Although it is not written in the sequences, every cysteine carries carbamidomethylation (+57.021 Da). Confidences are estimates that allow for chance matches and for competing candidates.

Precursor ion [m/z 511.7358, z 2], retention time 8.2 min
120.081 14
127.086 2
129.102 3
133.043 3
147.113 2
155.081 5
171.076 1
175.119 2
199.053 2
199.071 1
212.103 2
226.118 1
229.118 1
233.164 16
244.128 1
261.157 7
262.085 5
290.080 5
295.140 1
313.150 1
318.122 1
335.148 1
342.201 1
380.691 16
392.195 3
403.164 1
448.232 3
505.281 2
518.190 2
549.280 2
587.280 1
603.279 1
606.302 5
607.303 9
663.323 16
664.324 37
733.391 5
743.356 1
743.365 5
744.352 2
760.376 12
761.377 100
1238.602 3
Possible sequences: {"CELDIMNK": 0.90}
Formula: C41H71N11O15S2
Theoretical neutral mass: 1021.4573 Da
Error: -0.2 ppm
Explained intensity: 14%
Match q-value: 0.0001
Fragment ions:
120.081 14 none
127.086 2 none
129.102 3 y1-H2O
133.043 3 a1
147.113 2 y1
155.081 5 none
171.076 1 none
175.119 2 none
199.053 2 none
199.071 1 none
212.103 2 none
226.118 1 none
229.118 1 none
233.164 16 none
244.128 1 y2-NH3
261.157 7 y2
262.085 5 a2
290.080 5 b2
295.140 1 none
313.150 1 none
318.122 1 none
335.148 1 none
342.201 1 none
380.691 16 none
392.195 3 y3
403.164 1 b3
448.232 3 none
505.281 2 y4
518.190 2 b4
549.280 2 none
587.280 1 none
603.279 1 y5-NH3
606.302 5 none
607.303 9 none
663.323 16 none
664.324 37 none
733.391 5 y6
743.356 1 none
743.365 5 none
744.352 2 none
760.376 12 none
761.377 100 none
1238.602 3 none

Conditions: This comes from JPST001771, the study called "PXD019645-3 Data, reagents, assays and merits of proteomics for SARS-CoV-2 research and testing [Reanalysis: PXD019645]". The study provides deep proteomes of cell line models used in SARS-CoV-2 research (Calu-3, Caco-2, ACE2-transfected A549, Vero E6) and follows proteome changes upon SARS-CoV-2 infection of Vero E6 cells. It also builds spectral libraries for DIA and PRM assays of viral proteins. Sample conditions: material: cells. Enzymatic digestion was performed using trypsin. Mass spectrometer used: Orbitrap Fusion Lumos.